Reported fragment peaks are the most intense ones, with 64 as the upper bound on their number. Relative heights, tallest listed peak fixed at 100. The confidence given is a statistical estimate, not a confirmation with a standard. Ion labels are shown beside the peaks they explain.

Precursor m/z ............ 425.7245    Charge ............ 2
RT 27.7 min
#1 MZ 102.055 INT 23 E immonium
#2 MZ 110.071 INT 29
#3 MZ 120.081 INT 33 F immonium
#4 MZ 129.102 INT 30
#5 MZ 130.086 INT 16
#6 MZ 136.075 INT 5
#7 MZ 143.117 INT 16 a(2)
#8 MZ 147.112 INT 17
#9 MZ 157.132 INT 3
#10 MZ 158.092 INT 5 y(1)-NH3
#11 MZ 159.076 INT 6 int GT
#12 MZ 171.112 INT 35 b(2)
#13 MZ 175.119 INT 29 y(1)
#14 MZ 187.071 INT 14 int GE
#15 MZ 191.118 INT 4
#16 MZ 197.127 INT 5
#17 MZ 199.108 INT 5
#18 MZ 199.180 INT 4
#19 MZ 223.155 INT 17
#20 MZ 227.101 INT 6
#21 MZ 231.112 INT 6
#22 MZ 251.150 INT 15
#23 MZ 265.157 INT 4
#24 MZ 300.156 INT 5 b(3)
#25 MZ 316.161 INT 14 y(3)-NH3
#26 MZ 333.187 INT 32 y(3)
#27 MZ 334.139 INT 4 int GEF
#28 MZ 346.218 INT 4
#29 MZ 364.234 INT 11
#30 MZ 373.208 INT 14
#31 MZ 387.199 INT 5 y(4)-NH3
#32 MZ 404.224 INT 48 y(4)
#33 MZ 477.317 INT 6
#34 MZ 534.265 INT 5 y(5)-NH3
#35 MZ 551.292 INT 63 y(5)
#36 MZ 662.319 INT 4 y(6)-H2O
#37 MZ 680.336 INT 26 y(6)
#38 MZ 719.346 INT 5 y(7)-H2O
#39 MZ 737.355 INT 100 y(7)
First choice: LGEFAGTR - 99%
Modified residues: none; Cleavages seen: 6 of 7; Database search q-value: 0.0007; Measured neutral mass: 849.434 Da; Order taken from the database: G6-T7

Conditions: The peptides come from proteins digested with trypsin. Fragmentation: HCD; instrument: Q Exactive HF.